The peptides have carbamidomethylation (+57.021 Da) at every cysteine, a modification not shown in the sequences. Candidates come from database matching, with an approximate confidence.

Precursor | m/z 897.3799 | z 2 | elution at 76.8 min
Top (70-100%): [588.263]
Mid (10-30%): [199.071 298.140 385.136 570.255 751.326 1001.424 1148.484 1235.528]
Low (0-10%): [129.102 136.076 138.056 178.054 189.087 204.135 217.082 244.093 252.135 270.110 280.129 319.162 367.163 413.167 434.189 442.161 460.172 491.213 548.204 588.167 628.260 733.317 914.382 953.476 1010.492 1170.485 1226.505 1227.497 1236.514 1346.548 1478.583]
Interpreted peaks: 129.102 y1-H2O, 136.076 immonium Y, 189.087 a2, 199.071 b2-H2O, 204.135 y2, 217.082 b2, 244.093 internal DQ, 270.110 internal PGD, 298.140 b3-H2O, 319.162 y3, 385.136 internal PGDD, 413.167 b4-H2O, 434.189 y4, 442.161 internal PGDDG, 491.213 y5, 570.255 y6-H2O, 588.263 y6, 628.260 b6-H2O, 733.317 y7-H2O, 751.326 y7, 1001.424 y9, 1148.484 y10, 1235.528 y11, 1346.548 y12-NH3
Sequence: ESVDQSFSYYPGDDGK, 99%
Modifications: none | Molecular formula: C78H108N18O31 | Calculated monoisotopic mass: 1792.7428 Da | Precursor mass error: +1.4 ppm | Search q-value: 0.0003 | Stretches of unproven order: E1-S2, V3-Q5, S8-Y9, G15-K16

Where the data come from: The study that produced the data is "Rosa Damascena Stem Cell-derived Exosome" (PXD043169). Species: Rosa x damascena. Proteins lysed in SDS buffer by boiling, quantified by BCA, 20 µg separated by 12% SDS-PAGE, gel sliced into molecular-weight fractions, reduced, alkylated, in-gel trypsin digested, peptides extracted; LC-MS/MS on Q Exactive. The sample: material: stem cell-derived exosome; extract: SDS-PAGE in-gel tryptic digest. Peptides were generated by digestion with trypsin. The mass spectrometer was Q Exactive.